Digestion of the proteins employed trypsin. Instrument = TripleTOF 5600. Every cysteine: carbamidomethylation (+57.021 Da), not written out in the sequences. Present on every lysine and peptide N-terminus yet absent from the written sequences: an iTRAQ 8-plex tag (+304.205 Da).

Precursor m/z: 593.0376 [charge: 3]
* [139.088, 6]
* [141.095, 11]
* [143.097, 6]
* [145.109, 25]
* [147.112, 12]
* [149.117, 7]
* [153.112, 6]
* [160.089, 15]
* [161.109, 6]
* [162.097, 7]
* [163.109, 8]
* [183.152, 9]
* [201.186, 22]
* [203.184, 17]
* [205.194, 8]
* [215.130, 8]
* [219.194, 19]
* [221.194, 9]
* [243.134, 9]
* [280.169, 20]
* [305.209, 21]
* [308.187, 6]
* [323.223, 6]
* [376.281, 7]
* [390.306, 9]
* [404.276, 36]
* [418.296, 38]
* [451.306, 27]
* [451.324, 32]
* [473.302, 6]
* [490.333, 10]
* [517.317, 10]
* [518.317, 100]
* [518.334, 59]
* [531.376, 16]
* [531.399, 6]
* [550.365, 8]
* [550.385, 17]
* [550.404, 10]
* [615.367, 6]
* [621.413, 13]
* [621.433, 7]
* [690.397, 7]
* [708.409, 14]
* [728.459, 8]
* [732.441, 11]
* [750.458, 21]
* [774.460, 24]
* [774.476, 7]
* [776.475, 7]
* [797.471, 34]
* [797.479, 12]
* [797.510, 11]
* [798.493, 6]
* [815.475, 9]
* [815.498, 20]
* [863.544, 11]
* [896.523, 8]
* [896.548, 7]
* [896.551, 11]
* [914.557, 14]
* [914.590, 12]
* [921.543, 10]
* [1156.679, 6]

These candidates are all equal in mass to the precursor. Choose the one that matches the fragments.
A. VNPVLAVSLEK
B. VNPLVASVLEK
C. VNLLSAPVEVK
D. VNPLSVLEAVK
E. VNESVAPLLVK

VNPLSVLEAVK, option D. How many b and y ions match? 4 for A, 5 for B, 5 for C, 12 for D and 4 for E.

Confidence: 0.99
Peak annotations: 451.324: y1; 550.385: y2; 621.433: y3; 750.458: y4; 863.544: y5; 404.276: b1; 518.317: b2; 615.367: b3; 728.459: b4; 815.498: b5; 914.557: b6; 1156.679: b8; 732.441: y4-H2O; 473.302: y6-NH3²⁺; 797.479: b5-H2O; 896.551: b6-H2O; 376.281: a1; 490.333: a2; 305.209: intact tag